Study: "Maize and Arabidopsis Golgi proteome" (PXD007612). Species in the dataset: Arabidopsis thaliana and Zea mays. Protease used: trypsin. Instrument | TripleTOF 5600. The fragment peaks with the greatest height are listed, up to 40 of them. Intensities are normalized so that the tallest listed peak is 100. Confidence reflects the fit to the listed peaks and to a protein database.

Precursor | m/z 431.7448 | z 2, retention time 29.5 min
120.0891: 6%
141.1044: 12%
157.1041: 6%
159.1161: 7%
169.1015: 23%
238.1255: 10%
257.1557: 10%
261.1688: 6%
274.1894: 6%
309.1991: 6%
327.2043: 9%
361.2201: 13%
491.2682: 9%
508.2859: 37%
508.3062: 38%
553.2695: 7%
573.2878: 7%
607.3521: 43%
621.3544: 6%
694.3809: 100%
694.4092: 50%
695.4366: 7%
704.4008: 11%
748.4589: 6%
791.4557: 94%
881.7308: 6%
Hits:
1) APSVFSVR (confidence 99%)
Modifications: none
Mass error: +4.9 ppm
Cleavages seen: 6 of 7
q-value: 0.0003
Order not fixed by the main ion series: V7-R8
What each peak is:
ion	m/z
a2	141.10
b2	169.10
b3-H2O	238.13
y2-NH3	257.16
y2	274.19
y3	361.22
y4-NH3	491.27
y4	508.29
y5	607.35
y6	694.38
y7	791.46